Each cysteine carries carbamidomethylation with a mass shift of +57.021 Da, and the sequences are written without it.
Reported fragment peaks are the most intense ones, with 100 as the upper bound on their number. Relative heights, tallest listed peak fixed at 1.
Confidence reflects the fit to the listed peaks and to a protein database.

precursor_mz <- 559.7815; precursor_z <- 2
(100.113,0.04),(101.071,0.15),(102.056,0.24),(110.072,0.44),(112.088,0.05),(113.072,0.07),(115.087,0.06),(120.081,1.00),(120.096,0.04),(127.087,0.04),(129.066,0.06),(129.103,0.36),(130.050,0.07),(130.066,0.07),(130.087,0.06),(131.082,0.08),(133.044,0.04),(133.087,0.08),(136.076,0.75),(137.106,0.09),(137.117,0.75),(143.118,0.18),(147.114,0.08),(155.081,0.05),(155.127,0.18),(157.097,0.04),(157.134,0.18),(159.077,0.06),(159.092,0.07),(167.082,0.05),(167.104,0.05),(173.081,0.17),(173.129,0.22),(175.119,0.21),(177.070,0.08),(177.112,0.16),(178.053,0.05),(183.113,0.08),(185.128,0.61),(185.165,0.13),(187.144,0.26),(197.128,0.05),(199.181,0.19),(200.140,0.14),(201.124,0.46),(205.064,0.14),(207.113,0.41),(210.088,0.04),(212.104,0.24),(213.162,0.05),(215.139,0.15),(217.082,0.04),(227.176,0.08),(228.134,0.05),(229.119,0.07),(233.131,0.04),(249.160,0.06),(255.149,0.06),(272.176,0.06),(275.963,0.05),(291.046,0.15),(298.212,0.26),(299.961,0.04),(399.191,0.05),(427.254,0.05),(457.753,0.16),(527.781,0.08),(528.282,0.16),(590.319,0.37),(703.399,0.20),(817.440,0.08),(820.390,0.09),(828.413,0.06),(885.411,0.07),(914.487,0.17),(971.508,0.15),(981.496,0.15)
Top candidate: M[Oxidation]GPNIYELR[Label:13C(6)15N(4)] (high, 99%)
Modifications: oxidation on M1 and a heavy SILAC label on R9
Monoisotopic mass: 1117.5465 Da
Error: +1.7 ppm
Backbone bonds with an ion: 8 of 8
Ion assignments: 102.056 -> immonium E, 136.076 -> immonium Y, 177.070 -> a2, 185.128 -> y1, 205.064 -> b2, 298.212 -> y2, 427.254 -> y3, 457.753 -> y7^2+, 527.781 -> p-64^2+, 590.319 -> y4, 703.399 -> y5, 817.440 -> y6, 914.487 -> y7, 971.508 -> y8

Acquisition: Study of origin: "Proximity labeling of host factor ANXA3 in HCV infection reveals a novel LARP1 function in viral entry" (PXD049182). Recorded for this sample: organism: Homo sapiens; hepatitis C virus; strain: Huh7.5; material: cell lysate streptavidin pull-down; extract: biotinylated proteins, streptavidin enrichment, in-gel trypsin digest. Digestion: trypsin. Data were collected with HCD fragmentation on Q Exactive.